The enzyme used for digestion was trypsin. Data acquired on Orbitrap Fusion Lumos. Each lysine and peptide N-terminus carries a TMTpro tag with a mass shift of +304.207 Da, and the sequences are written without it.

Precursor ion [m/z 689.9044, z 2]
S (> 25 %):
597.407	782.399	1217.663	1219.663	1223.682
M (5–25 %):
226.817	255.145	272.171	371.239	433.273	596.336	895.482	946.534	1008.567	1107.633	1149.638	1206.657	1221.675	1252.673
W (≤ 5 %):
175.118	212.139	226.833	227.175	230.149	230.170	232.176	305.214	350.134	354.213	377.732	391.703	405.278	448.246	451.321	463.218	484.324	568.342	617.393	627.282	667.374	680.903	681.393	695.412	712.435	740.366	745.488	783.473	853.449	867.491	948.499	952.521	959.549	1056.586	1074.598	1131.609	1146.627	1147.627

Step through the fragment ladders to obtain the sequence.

Precursor m/z = 689.9044, charge = 2+, neutral mass = 1377.794 Da.

y ladder from the C-terminus, baseline water + proton = 19.018:
y1 175.118: +156.100 = R
y2 272.171: +97.053 = P
y3 371.239: +99.068 = V
y4 484.324: +113.085 = L/I
y5 597.407: +113.083 = L/I
y6 712.435: +115.028 = D
y7 783.473: +71.038 = A
y8 946.534: +163.061 = Y
Subtract the last y ion from the whole peptide (MH+): 432.27 = Q with the terminal +304.21

Take a proton (1.007) as the start and read the b series from the N-terminus:
b1 433.273: +432.266 = Q with the terminal +304.21
b2 596.336: +163.063 = Y
b3 667.374: +71.038 = A
b4 782.399: +115.025 = D
b5 895.482: +113.083 = L/I
b6 1008.567: +113.085 = L/I
b7 1107.633: +99.066 = V
Difference between MH+ less water and the last b ion: 253.16 = a gap that could be P + R

The assignment is QYADIIVPR, and calculation gives its mass as 1377.794 Da. Telling L from I takes more than these masses.

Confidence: 0.99
Labelled peaks:
y(1): 175.118
int. II: 227.175
y(2)-NH3: 255.145
y(2): 272.171
intact tag: 305.214
int. YAD: 350.134
y(3)-NH3: 354.213
y(3): 371.239
a(1): 405.278
b(1): 433.273
int. YADI: 463.218
y(4): 484.324
a(2): 568.342
b(2): 596.336
y(5): 597.407
b(3): 667.374
p-H2O^2: 680.903
p-NH3^2: 681.393
y(6)-NH3: 695.412
y(6): 712.435
b(4): 782.399
y(7): 783.473
a(5): 867.491
b(5): 895.482
y(8): 946.534
b(6): 1008.567
b(7): 1107.633